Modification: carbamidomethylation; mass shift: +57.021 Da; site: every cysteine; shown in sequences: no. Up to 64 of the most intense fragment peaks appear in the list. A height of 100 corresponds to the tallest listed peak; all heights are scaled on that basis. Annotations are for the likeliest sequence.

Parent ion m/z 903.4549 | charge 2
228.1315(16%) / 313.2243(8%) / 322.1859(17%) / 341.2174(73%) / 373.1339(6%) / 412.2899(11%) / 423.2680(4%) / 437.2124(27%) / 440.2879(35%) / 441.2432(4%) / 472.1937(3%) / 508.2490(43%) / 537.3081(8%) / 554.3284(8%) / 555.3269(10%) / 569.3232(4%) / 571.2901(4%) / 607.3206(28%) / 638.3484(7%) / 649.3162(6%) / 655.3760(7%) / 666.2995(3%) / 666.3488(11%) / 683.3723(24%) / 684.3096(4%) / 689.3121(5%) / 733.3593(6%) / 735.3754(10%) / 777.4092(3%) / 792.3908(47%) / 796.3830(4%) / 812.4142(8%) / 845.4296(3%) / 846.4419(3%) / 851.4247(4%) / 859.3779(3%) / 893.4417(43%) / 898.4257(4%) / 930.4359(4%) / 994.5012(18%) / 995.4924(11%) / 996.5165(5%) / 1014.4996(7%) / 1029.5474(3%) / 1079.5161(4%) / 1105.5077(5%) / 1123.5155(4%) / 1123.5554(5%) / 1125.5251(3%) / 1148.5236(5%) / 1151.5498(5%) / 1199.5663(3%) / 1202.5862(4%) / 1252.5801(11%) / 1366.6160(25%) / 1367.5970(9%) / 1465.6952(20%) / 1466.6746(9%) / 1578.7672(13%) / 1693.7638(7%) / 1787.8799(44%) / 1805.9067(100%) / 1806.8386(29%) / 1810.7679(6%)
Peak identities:
* 228.1315 = b2
* 313.2243 = a3
* 322.1859 = y2
* 341.2174 = b3
* 373.1339 = int NEE
* 412.2899 = a4
* 423.2680 = b4-NH3
* 437.2124 = y3
* 440.2879 = b4
* 508.2490 = y4
* 537.3081 = b5-NH3
* 554.3284 = b5
* 607.3206 = y5
* 655.3760 = a6
* 666.3488 = b6-NH3
* 683.3723 = b6
* 733.3593 = y13++
* 735.3754 = y6
* 792.3908 = y7
* 812.4142 = b7
* 846.4419 = y15++
* 893.4417 = y8
* 994.5012 = y9
* 996.5165 = b9-H2O
* 1014.4996 = b9
* 1105.5077 = y10-H2O
* 1123.5554 = y10
* 1199.5663 = b11
* 1252.5801 = y11
* 1366.6160 = y12
* 1465.6952 = y13
* 1578.7672 = y14
* 1805.9067 = precursor
Peptide: NLIVNEETTGQVADFR (prob. 99%)
Precursor error: -0.2 ppm
Protein match: 4-hydroxyphenylpyruvate dioxygenase (CCNA_02616, A0A0H3CB33)
Position in protein: 57-72
Precursor neutral mass: 1804.895 Da
Termini: one end was not made by the enzyme
Stretches of unproven order: F15-R16

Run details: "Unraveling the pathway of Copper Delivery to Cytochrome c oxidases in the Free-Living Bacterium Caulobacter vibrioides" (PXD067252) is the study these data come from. Sample source (organism): Caulobacter vibrioides NA1000. Experimental condition: strain: NA1000; material: whole cells. Proteins were proteolysed with trypsin. The mass spectrometer used for acquisition was timsTOF Pro.